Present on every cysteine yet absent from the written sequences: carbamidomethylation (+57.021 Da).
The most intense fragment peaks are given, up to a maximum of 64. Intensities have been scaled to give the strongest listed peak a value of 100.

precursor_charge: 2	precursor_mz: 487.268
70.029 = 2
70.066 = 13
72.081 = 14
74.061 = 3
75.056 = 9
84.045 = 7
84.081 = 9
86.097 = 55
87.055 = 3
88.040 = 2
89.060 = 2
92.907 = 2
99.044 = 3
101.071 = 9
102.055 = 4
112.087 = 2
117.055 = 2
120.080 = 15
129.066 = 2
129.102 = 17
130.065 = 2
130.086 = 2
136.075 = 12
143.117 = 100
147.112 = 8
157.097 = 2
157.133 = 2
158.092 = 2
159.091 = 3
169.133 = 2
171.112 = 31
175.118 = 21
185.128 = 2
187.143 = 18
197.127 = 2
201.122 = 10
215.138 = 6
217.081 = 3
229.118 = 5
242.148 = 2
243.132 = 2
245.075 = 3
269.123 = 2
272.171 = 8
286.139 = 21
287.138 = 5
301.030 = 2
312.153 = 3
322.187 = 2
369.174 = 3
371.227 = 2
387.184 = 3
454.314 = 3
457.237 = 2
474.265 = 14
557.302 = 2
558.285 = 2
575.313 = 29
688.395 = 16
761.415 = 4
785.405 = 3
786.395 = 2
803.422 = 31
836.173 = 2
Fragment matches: y1+ at 175.118 | y4+ at 474.265 | y5+ at 575.313 | y6+ at 688.395 | y7+ at 803.422 | b2+ at 171.112 | b3+ at 286.139 | y1-NH3+ at 158.092 | y4-NH3+ at 457.237 | y5-NH3+ at 558.285 | y7-H2O+ at 785.405 | y7-NH3+ at 786.395 | a2+ at 143.117 | int(LT-CO) at 187.143 | int(LT-H2O) at 197.127 | int(ID-CO) at 201.122 | int(LT) at 215.138 | int(ID) at 229.118 | int(LE) at 243.132 | int(DLTG) at 387.184 | immonium T at 74.061 | immonium E-H2O at 84.045 | immonium L/I at 86.097 | immonium D at 88.040 | immonium E at 102.055 | immonium R-NH3 at 112.087
Rank 1: GIDLTGLER [near certain, 99%]
Mods: none | Elemental formula: C41H72N12O15 | Calculated mass: 972.5240 Da | Explained intensity: 68% | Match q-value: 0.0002 | Measured neutral mass: 972.521 Da

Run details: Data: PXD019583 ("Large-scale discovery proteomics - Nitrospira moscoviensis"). The sample was obtained from Nitrospira moscoviensis. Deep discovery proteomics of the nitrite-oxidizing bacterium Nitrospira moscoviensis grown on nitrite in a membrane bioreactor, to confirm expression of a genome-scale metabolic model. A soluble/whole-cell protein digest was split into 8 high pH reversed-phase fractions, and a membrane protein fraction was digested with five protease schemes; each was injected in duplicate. Experimental condition: run type: fraction series; strain: M-1; genome: NZ_CP011801.1; material: cells; medium: NOB mineral salts medium with nitrite; setting: membrane bioreactor, steady state; extract: soluble protein fraction, high pH reversed-phase fractionated; fraction: high pH fraction 3. Proteins were cut into peptides with trypsin. Spectrometer: Q Exactive.